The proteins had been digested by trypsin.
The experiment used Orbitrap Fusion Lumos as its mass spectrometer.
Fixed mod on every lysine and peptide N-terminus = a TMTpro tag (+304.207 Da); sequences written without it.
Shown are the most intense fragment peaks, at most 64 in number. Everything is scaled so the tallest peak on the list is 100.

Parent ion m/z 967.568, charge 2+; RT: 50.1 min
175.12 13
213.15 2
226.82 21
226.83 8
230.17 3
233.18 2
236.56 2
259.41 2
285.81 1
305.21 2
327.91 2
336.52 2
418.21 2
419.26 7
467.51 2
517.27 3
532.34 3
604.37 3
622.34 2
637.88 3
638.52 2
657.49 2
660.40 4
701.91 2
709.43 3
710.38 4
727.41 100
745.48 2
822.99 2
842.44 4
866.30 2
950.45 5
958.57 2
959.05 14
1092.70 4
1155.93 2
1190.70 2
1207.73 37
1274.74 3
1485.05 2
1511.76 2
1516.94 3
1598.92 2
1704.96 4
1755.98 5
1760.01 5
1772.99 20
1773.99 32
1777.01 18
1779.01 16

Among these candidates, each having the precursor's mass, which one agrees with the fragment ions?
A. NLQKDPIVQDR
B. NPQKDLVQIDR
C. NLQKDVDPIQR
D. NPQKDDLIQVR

A; NLQKDPIVQDR.

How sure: 0.99
Fragment matches: 175.12 = y1, 305.21 = cleaved tag, 418.21 = y3, 419.26 = b1, 517.27 = y4, 532.34 = b2, 604.37 = b5(2+), 637.88 = y8(2+), 660.40 = b3, 701.91 = y9(2+), 709.43 = b7(2+), 710.38 = y6-NH3, 727.41 = y6, 822.99 = b9(2+), 842.44 = y7, 958.57 = p-H2O(2+), 959.05 = p-NH3(2+), 1092.70 = b4, 1190.70 = b5-NH3, 1207.73 = b5, 1274.74 = y8, 1516.94 = b8, 1760.01 = b10